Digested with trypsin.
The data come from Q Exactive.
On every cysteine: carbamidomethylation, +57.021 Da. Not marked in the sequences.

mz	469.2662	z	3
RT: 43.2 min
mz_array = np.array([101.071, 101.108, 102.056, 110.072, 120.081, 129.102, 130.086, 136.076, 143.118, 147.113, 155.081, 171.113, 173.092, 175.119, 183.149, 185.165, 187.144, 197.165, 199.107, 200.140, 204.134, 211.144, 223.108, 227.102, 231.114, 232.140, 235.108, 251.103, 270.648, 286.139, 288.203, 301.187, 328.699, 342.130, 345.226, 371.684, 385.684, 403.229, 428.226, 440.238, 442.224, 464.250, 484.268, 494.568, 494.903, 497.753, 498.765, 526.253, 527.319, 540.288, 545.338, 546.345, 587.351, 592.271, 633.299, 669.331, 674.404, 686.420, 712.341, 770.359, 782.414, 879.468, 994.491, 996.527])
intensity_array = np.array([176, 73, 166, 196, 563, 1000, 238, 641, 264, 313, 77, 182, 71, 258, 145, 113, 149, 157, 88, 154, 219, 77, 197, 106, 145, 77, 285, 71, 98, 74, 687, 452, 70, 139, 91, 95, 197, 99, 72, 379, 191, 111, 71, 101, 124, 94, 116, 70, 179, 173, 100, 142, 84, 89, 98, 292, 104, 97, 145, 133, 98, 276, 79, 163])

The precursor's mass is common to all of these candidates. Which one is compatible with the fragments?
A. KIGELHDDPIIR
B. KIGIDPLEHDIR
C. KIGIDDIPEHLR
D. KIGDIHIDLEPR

It's B: KIGIDPLEHDIR. Matched ions (b and y): 2 for A, 12 for B, 7 for C and 4 for D.

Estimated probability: 0.99
Fragment assignments:
a1	101.108
immonium E	102.056
immonium H	110.072
y1	175.119
y4^2+	270.648
internal GID	286.139
y2	288.203
y3	403.229
y7^2+	440.238
y8^2+	497.753
b5	527.319
y4	540.288
internal PLEHD	592.271
y5	669.331
y6	782.414
y7	879.468
y8	994.491
Probable co-eluting peptide: TYRPDHLIPEDAYPGK, charge 4, m/z 468.74; its peaks: y1 147.113, y2 204.134, y3 301.187, y4 464.250, b5 633.299, b6 770.359, b8 996.527